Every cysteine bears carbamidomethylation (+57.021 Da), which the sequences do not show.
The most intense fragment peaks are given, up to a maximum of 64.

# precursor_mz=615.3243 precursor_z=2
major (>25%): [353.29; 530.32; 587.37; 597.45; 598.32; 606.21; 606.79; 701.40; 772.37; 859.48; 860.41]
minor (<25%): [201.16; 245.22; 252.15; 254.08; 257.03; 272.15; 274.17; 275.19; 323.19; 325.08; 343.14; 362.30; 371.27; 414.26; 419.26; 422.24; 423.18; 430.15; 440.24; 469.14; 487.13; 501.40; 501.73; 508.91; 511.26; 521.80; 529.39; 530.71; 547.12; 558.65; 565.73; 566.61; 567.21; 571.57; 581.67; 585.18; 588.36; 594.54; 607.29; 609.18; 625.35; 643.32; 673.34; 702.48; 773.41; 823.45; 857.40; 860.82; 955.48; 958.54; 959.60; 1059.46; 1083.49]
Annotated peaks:
275.19  y2
362.30  y3
419.26  y4
587.37  y6
701.40  y7
772.37  y8
859.48  y9
958.54  y10
1059.46  y11
530.32  y11++
272.15  b3
371.27  b4
529.39  b6
643.32  b7
955.48  b11
1083.49  b12
353.29  b4-H2O
440.24  b5-H2O
511.26  b6-H2O
625.35  b7-H2O
501.40  a6
606.79  p-H2O++
588.36  y6 M+1
702.48  y7 M+1
773.41  y8 M+1
860.41  y9 M+1
959.60  y10 M+1
Proposed peptides:
#1 VATVSANPAGSQK | 0.99
Precursor mass error: -5.8 ppm; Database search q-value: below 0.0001; Precursor neutral mass: 1228.634 Da; Order taken from the database: V1-A2, P8-A9

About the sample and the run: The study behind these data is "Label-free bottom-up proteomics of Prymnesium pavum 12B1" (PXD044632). Source species: Prymnesium parvum. Sample details: strain: 12B1; material: lyophilized cell pellet; extract: tryptic peptides (urea/SDS lysate). The digest was prepared with trypsin. The measurements used Orbitrap Fusion as the mass spectrometer and CID for fragmentation. Low-resolution MS/MS; allow 0.5 m/z on fragment masses.